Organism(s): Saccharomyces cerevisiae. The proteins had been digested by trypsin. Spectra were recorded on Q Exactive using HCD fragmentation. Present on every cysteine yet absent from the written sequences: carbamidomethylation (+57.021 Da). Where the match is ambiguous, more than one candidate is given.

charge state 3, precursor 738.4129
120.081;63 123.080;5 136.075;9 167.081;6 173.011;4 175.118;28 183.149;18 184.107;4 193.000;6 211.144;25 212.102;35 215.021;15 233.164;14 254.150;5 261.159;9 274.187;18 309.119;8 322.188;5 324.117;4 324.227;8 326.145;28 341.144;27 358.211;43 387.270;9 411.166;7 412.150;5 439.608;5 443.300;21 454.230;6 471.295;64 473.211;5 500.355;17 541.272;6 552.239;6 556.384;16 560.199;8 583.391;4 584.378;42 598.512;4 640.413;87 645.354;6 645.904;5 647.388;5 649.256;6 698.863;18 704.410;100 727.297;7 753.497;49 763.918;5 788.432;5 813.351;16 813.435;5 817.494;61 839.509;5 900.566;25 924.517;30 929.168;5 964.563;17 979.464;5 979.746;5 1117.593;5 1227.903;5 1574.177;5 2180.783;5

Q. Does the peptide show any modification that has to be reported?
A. Affirmative: oxidation on M15.

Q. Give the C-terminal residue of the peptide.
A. Arginine, written R.

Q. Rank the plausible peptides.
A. IPIFLPNEPNNFIGM[Oxidation]LLVR
Est. probability: 0.99

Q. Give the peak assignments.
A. {"120.08": "immonium F", "175.12": "y1", "183.15": "a2", "184.11": "int PN-CO", "211.14": "b2", "212.10": "int PN", "233.16": "int IF-CO", "261.16": "int IF", "274.19": "y2", "324.23": "b3", "326.15": "int PNN", "341.14": "int PNE", "358.21": "int PIF", "387.27": "y3", "443.30": "a4", "454.23": "int LPNE", "471.30": "b4", "473.21": "int PNNF", "500.36": "y4", "552.24": "int PNEPN", "556.38": "a5", "583.39": "y5-CH4SO", "584.38": "b5", "640.41": "y6-CH4SO", "645.35": "y11^2", "647.39": "y5", "704.41": "y6", "753.50": "y7-CH4SO", "817.49": "y7", "900.57": "y8-CH4SO", "924.52": "b8", "964.56": "y8", "1117.59": "b10-H2O"}